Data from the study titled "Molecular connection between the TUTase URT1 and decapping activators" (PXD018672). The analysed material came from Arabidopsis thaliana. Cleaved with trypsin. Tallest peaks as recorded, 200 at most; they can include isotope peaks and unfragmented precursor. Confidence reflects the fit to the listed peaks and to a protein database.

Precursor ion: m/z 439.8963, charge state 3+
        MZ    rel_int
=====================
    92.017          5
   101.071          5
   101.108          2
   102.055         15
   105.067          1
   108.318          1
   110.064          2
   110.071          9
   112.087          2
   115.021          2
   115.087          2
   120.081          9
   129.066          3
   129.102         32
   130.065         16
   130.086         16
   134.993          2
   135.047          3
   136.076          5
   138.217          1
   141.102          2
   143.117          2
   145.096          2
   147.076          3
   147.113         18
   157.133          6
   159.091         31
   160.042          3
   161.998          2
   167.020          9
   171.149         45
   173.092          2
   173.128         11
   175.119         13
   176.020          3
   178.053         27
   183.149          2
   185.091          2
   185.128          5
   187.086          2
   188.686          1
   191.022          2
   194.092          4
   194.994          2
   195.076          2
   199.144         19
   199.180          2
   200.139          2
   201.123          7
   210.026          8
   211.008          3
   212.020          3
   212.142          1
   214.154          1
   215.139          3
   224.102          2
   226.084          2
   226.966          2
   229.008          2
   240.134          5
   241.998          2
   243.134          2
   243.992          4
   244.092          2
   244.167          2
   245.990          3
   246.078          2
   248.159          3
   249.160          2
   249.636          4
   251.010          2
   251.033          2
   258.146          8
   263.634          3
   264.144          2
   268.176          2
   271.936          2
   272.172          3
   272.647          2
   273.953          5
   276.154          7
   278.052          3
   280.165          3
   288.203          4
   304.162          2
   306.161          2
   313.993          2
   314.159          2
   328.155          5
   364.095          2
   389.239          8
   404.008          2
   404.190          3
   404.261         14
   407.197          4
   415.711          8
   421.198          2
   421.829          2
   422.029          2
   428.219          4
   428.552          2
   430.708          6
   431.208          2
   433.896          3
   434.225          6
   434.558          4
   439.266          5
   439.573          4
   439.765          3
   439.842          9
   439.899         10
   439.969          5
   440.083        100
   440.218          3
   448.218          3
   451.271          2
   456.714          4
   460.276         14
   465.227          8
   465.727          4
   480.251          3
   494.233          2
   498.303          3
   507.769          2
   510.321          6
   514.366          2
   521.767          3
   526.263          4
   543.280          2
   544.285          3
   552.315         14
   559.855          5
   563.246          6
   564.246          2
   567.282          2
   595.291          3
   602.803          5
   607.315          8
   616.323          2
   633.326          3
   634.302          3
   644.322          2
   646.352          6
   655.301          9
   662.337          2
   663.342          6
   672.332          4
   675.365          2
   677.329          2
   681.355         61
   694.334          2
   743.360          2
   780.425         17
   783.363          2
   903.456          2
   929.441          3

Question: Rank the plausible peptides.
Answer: KREEEWALEK, almost certain

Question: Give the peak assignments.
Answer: 101.108 -> a1, 102.055 -> E immonium, 112.087 -> R-NH3 immonium, 129.102 -> y1-H2O, 130.086 -> y1-NH3, 147.113 -> y1, 159.091 -> W immonium, 258.146 -> y2-H2O, 263.634 -> b4-NH3++, 268.176 -> b2-NH3, 276.154 -> y2, 328.155 -> b5-NH3++, 389.239 -> y3, 421.198 -> b6-NH3++, 433.896 -> precursor-H2O+++, 434.225 -> precursor-NH3+++, 434.558 -> precursor-NH3+++ isotope, 439.899 -> precursor+++, 456.714 -> b7-NH3++, 460.276 -> y4, 465.227 -> b7++, 465.727 -> b7++ isotope, 521.767 -> b8++, 526.263 -> b4-NH3, 543.280 -> b4, 595.291 -> y9++, 646.352 -> y5, 655.301 -> b5-NH3, 672.332 -> b5, 929.441 -> b7

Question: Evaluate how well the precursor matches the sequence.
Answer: Theoretical m/z 439.8981; mass error -4.1 ppm.

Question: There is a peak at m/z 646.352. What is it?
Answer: The signal at m/z 646.352 corresponds to y5, namely the last 5 residues (WALEK), charge 1+.

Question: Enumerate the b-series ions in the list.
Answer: b4, b5, b7 and b8.

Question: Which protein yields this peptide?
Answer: Large ribosomal subunit protein uL30y (RPL7B, P60040), residues 17 to 26.